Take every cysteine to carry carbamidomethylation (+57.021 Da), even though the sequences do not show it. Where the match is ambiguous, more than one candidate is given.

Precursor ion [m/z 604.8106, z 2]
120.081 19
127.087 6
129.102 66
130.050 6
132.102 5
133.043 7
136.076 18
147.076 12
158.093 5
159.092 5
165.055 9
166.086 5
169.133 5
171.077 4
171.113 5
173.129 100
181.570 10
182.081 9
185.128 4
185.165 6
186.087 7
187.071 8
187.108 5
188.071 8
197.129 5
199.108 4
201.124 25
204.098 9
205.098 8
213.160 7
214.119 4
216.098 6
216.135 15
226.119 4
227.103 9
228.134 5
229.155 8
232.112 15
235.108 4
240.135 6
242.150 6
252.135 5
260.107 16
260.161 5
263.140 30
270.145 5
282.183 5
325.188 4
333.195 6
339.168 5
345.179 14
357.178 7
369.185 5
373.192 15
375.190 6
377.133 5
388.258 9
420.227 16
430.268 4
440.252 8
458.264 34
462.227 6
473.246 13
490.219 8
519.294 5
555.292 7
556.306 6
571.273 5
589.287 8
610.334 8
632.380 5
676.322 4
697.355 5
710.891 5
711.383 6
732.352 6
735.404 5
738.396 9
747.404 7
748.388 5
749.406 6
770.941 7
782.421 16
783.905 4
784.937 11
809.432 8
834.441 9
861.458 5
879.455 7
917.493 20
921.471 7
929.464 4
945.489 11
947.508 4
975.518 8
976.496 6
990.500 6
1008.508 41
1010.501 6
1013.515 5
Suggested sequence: SISSSDLVSKW
Confidence in the match: very high, 99%
Mods: none | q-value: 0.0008 | Protein: Vacuolar protein sorting-associated protein 4B (VPS4B, O75351) | Species: Homo sapiens
Fragment annotation:
205.098 → y1 +W
333.195 → y2 +K
420.227 → y3 +S
519.294 → y4 +V
632.380 → y5 +L
747.404 → y6 +D
834.441 → y7 +S
921.471 → y8 +S
1008.508 → y9 +S
201.124 → b2 +SI
375.190 → b4 +SS
462.227 → b5 +S
990.500 → y9-18
270.145 → b3-18
357.178 → b4-18
173.129 → a2
260.161 → a3
377.133 → int(SSSD)
159.092 → immonium W

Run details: Taxon: Homo sapiens. Digestion was done with chymotrypsin. Mass spectrometer Orbitrap Eclipse, fragmentation HCD.